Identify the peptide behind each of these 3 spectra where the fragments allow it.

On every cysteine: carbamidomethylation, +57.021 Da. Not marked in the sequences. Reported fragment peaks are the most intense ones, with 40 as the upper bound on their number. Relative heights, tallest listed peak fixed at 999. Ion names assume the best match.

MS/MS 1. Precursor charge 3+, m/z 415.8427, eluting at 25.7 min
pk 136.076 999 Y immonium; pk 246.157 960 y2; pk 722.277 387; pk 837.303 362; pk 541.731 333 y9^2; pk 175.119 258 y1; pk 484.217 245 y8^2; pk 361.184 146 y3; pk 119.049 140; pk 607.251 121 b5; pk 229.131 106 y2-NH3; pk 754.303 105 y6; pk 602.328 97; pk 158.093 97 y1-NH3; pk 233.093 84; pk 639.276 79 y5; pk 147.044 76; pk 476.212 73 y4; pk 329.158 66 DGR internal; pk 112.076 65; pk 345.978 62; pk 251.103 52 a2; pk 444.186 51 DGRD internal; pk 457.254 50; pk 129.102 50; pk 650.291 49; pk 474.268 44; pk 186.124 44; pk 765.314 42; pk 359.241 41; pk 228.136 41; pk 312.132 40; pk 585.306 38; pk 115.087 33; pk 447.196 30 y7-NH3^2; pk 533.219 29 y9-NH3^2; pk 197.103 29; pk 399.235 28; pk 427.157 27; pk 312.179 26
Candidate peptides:
1) YDGRDYDDAR (very high, 99%)
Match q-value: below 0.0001

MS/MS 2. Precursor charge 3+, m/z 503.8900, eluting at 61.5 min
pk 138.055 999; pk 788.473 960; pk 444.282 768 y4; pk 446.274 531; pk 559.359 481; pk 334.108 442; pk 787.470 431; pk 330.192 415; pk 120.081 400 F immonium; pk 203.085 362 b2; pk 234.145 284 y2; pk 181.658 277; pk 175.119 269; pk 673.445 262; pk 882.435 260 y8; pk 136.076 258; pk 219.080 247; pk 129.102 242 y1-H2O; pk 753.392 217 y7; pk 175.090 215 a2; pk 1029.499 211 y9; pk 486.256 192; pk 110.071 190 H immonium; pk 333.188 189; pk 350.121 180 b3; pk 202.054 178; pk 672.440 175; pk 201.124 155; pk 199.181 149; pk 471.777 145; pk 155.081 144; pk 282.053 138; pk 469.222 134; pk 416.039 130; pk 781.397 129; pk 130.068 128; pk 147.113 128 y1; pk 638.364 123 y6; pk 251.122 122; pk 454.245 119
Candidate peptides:
1) MAM(ox)MFEDGHPLSK (low, 55%)
2) M(ox)AMMFEDGHPLSK (very low, 35%)
3) MAMM(ox)FEDGHPLSK (very low, 5%)
Looks chimeric with: AM(ox)DLILTGR [z=2] - y1 175.12, b2 219.08, y3 333.19, b3 334.11, y4 446.27, y5 559.36, y6 672.44, y7 787.47

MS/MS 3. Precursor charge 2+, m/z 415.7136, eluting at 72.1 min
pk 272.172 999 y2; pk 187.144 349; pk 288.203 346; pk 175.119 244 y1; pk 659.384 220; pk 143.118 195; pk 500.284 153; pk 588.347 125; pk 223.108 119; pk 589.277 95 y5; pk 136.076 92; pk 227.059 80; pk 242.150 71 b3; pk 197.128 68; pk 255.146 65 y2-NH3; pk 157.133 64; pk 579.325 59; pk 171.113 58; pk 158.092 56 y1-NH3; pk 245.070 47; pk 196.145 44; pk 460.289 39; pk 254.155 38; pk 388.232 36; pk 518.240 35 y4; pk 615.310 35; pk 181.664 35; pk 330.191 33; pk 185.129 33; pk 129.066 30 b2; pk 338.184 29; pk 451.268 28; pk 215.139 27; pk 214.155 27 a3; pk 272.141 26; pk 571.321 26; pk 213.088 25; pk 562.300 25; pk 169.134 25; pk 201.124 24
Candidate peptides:
1) GALAMDPR (very high, 99%)
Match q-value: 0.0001

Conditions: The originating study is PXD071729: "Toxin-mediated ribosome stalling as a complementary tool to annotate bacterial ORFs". organism=Mycobacterium tuberculosis H37Rv. Digest: trypsin. Spectra were acquired on Orbitrap Eclipse.